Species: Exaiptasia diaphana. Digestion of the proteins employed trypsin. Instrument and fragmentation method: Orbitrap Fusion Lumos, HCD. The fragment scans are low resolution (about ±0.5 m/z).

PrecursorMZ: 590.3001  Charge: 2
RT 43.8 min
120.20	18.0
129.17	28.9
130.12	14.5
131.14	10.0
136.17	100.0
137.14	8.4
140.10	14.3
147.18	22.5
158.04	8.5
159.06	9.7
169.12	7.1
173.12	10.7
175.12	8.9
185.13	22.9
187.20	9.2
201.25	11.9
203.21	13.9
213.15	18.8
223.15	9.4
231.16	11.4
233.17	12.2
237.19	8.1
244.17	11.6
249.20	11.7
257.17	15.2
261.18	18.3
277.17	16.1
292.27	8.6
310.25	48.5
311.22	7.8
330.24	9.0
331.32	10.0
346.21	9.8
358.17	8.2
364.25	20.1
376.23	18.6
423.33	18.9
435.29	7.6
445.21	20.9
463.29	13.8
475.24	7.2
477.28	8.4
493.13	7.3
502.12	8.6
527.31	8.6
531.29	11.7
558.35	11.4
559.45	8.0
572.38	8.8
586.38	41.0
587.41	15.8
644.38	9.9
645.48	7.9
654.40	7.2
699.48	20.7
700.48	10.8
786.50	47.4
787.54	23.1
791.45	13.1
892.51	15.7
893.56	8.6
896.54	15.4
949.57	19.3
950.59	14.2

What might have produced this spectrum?
ETYSIYIYK
Confidence in the match: firm, 99%

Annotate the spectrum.
imm. Y = 136.17, y2 = 310.25, y6 = 786.50, y4 = 586.38, y1-H2O = 129.17, y6 iso1 = 787.54, y1 = 147.18, y5 = 699.48, y7 = 949.57, y3 = 423.33, b2-H2O = 213.15, b3-H2O = 376.23, y4 iso1 = 587.41, y7 iso1 = 950.59, a2 = 203.21, b4-H2O = 463.29, b2 = 231.16, y5 iso1 = 700.48, y2-H2O = 292.27, y7^2 = 475.24

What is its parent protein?
Histone H4 (A0A913YCL0), residues 137 to 145; it is shared, with other genes numbering 8.

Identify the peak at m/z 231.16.
The signal at m/z 231.16 corresponds to b2, namely the first 2 residues (ET), charge 1+.